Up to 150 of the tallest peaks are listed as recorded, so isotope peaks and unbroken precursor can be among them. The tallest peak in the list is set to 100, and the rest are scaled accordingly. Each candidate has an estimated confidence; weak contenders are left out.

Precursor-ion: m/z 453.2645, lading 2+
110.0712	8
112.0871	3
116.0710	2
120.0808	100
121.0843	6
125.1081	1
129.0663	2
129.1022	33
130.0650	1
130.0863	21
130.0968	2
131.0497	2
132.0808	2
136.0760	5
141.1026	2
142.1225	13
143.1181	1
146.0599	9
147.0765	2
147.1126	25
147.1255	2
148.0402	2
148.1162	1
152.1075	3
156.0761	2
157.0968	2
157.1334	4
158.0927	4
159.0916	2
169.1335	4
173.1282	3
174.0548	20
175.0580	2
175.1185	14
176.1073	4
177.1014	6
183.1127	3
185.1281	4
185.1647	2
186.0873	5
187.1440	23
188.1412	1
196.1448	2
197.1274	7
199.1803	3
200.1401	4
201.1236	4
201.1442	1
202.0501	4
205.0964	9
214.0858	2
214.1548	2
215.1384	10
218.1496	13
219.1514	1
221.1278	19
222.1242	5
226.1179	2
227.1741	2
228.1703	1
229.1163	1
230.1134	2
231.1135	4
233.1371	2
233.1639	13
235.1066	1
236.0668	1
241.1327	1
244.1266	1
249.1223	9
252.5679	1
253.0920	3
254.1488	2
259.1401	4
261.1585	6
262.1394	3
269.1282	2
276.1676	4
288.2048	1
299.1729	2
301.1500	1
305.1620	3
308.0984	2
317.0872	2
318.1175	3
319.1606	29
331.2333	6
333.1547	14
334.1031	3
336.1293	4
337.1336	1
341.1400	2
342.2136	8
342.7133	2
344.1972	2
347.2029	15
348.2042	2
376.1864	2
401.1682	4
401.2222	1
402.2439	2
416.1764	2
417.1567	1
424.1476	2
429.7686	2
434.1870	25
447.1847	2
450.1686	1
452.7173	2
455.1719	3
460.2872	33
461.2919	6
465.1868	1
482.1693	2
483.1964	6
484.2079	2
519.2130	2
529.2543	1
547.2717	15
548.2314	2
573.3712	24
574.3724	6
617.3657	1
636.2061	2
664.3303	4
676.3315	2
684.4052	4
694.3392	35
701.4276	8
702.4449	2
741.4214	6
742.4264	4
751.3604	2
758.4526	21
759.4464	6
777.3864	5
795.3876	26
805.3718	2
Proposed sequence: FGQILATR
P(correct): 0.99
Modifications: none | Monoisotopic mass: 904.5131 Da | Intensity explained: 34% | Cleavages seen: 7 of 7 | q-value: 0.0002 | Order taken from the database: none
Assigned peaks: 120.08 is imm(F), 460.29 is y4+, 573.37 is y5+, 758.45 is y7+, 347.20 is y3+, 175.12 is y1+, 333.15 is b3+, 205.10 is b2+, 342.21 is y6-H2O++, 701.43 is y6+, 177.10 is a2+, 461.29 is y4+ M+1, 574.37 is y5+ M+1, 741.42 is y7-NH3+, 121.08 is imm(F) M+1, 158.09 is y1-NH3+, 259.14 is y2-NH3+, 276.17 is y2+, 684.41 is y6-NH3+, 742.43 is y7-NH3+ M+1, 112.09 is imm(R-NH3), 305.16 is a3+, 299.17 is int. GQI, 342.71 is y6-H2O++ M+1, 348.20 is y3+ M+1

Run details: The protease here was trypsin. The spectra come from Q Exactive, and fragmentation was by HCD.